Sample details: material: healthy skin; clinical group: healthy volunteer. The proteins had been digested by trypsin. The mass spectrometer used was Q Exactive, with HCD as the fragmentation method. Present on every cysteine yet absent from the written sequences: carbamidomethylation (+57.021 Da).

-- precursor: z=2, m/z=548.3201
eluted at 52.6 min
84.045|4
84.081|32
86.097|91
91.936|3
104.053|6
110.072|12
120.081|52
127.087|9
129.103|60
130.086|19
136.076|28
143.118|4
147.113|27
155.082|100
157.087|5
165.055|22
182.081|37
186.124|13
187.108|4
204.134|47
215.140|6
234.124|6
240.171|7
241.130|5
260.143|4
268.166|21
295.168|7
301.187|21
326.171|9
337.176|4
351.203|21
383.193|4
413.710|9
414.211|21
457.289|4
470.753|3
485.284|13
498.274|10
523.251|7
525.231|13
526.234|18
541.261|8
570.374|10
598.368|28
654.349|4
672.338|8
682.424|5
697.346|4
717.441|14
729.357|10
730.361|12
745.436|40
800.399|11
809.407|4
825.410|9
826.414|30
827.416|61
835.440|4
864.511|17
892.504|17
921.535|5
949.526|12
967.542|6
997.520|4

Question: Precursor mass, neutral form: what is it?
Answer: 1094.626 Da, i.e. (m/z − 1.00728) × 2.

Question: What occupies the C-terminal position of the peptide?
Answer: Lysine [K].

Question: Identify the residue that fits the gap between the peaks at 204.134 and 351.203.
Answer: The spacing of 147.069 matches phenylalanine (F), whose residue mass is 147.068.

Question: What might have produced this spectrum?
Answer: TRNIIFFGK
Reliability: 99%

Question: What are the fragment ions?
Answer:
y1: 147.113
y2: 204.134
y3: 351.203
y4: 498.274
b4: 485.284
b5: 598.368
b6: 745.436
b7: 892.504
b8: 949.526
y1-H2O: 129.103
y1-NH3: 130.086
y2-H2O: 186.124
y2-NH3: 187.108
b2-NH3: 241.130
a4: 457.289
a5: 570.374
a6: 717.441
a7: 864.511
a8: 921.535
Imm-K-NH3: 84.081
Imm-L/I: 86.097
Imm-F: 120.081

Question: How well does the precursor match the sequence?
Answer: Theory gives m/z 548.3191; the error is then +1.8 ppm.